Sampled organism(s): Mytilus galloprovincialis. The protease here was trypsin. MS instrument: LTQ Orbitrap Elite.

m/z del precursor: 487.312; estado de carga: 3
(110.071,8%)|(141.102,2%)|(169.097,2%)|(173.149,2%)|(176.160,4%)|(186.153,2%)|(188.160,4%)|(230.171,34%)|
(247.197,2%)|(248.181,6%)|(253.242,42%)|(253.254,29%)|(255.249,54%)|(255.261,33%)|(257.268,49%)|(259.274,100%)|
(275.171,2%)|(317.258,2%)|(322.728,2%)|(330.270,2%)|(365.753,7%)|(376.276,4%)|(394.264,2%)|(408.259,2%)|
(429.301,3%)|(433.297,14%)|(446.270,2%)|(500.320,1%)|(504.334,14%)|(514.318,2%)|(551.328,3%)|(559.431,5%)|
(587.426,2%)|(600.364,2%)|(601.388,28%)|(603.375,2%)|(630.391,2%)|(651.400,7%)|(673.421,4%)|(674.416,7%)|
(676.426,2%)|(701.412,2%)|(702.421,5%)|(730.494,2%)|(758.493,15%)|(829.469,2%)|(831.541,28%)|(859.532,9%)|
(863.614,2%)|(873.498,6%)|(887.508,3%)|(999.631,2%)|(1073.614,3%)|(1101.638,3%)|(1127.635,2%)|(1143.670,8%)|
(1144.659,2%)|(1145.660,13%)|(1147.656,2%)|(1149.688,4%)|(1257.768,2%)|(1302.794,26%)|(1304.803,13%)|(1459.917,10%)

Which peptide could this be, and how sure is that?
[TMT6plex]-K[TMT6plex]GNTPAGK[TMT6plex], very strong, 99%

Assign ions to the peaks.
230.171,cleaved tag
322.728,b2^2
376.276,y1
433.297,y2
504.334,y3
514.318,b6^2
559.431,a1
587.426,b1
601.388,y4
730.494,a3
758.493,b3
831.541,a4
859.532,b4
873.498,y7
1459.917,prec